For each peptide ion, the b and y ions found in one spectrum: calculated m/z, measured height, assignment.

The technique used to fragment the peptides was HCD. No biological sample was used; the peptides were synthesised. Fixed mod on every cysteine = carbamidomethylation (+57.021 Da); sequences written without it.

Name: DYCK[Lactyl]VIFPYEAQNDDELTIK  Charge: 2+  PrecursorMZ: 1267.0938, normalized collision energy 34
147.113 20 y1
279.098 21 b2
361.245 14 y3
603.371 20 y5
718.398 12 y6
833.425 10 y7
947.468 18 y8
1075.527 17 y9
1146.564 22 y10
1275.606 18 y11
1535.722 100 y13
1682.791 45 y14
1795.875 15 y15

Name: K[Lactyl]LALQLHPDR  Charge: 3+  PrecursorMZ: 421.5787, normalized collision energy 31
175.119 58 y1
194.103 1 y3++
249.668 1 b4++
262.632 10 y4++
290.146 7 y2
313.697 2 b5++
314.207 24 b2
319.174 10 y5++
370.239 1 b6++
383.204 19 y6++
385.245 20 b3
387.199 100 y3
438.769 1 b7++
439.746 32 y7++
475.264 71 y8++
498.329 8 b4
524.258 59 y4
531.806 31 y9++
544.809 2 b9++
626.387 7 b5
637.342 40 y5
739.471 5 b6
765.400 28 y6
878.484 12 y7
949.521 1 y8

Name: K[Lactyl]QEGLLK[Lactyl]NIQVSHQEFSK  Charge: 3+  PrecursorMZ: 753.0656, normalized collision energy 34
147.113 31 y1
234.145 36 y2
329.182 82 b2
381.213 25 y3
388.190 5 y6++
431.706 9 y7++
458.225 33 b3
471.269 5 b7++
481.241 6 y8++
510.256 20 y4
515.246 12 b4
584.832 9 b9++
601.812 7 y10++
628.330 25 b5
638.314 25 y5
658.833 7 y11++
741.414 31 b6
758.891 26 y12++
775.373 35 y6
815.433 19 y13++
862.405 100 y7
900.486 15 y15++
941.530 7 b7
961.474 68 y8
965.007 20 y16++
1055.573 12 b8
1089.532 65 y9
1202.616 37 y10
1316.659 55 y11
1516.775 22 y12
1629.859 6 y13

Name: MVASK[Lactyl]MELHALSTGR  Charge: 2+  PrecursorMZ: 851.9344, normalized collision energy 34
175.119 17 y1
231.116 51 b2
232.140 8 y2
302.153 30 b3
333.188 10 y3
389.185 9 b4
420.220 31 y4
533.304 27 y5
557.787 7 y10++
589.301 7 b5
604.341 55 y6
657.845 15 y11++
701.361 31 y12++
736.880 42 y13++
741.400 81 y7
786.414 8 y14++
849.384 4 b7
854.484 44 y8
983.527 69 y9
1099.527 10 b9
1114.567 100 y10
1170.565 10 b10
1283.649 10 b11
1314.683 32 y11
1401.715 35 y12
1472.753 53 y13